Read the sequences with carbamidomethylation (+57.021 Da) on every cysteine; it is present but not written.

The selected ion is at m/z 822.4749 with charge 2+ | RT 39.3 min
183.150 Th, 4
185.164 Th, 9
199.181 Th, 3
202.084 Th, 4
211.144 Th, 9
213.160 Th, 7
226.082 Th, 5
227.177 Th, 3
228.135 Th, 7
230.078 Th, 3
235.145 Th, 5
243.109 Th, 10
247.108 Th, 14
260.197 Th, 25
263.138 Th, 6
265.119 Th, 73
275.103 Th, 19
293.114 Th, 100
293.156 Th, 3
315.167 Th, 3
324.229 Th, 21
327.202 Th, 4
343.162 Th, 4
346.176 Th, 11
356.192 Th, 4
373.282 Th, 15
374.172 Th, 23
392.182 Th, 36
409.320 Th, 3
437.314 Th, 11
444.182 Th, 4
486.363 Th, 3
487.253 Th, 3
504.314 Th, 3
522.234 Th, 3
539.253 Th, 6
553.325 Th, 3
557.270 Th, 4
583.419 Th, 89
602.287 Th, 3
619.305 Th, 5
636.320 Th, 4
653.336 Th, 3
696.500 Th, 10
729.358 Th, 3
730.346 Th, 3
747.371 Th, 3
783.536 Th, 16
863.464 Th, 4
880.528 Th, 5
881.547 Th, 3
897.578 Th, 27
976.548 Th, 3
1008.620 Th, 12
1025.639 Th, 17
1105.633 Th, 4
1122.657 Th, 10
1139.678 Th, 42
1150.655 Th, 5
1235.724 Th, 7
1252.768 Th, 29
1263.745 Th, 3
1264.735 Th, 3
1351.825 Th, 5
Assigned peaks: 260.197 y2 +LK, 373.282 y3 +L, 486.363 y4 +L, 583.419 y5 +P, 696.500 y6 +L, 783.536 y7 +S, 897.578 y8 +N, 1025.639 y9 +Q, 1139.678 y10 +N, 1252.768 y11 +L, 1351.825 y12 +V, 293.114 b2 +EY, 392.182 b3 +V, 619.305 b5 +LN, 747.371 b6 +Q, 1008.620 y9-NH3, 504.314 y9-H2O 2+, 1122.657 y10-NH3, 1235.724 y11-NH3, 275.103 b2-H2O, 374.172 b3-H2O, 487.253 b4-H2O, 602.287 b5-NH3, 729.358 b6-H2O, 730.346 b6-NH3, 265.119 a2, 183.150 internal LP-CO, 185.164 internal VL-CO, 199.181 internal LL-CO, 202.084 internal NS, 211.144 internal LP, 213.160 internal VL, 227.177 internal LL, 228.135 internal LN, 235.145 internal YV-CO, 243.109 internal NQ, 263.138 internal YV, 315.167 internal NSL, 324.229 internal LPL, 327.202 internal VLN, 356.192 internal LNQ, 437.314 internal LPLL, 444.182 internal NQNS
Assignment: EYVLNQNSLPLLLK (firm, 99%)
Modifications: none | Formula: C76H126N18O22 | Monoisotopic mass: 1642.9294 Da | Error: +3.5 ppm | Explained intensity: 88% | Backbone bonds with an ion: 11 of 13 | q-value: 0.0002 | Stretches of unproven order: E1-Y2, L13-K14

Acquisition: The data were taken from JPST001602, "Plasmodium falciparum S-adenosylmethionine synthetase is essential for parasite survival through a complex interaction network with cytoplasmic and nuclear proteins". Experimental condition: organism: Plasmodium falciparum; strain: NF54; extract: streptavidin pull-down of biotinylated proteins; method: nanoLC-MS/MS Orbitrap Exploris 480 DDA positive mode. Protein cleavage by trypsin. The experiment used HCD for fragmentation.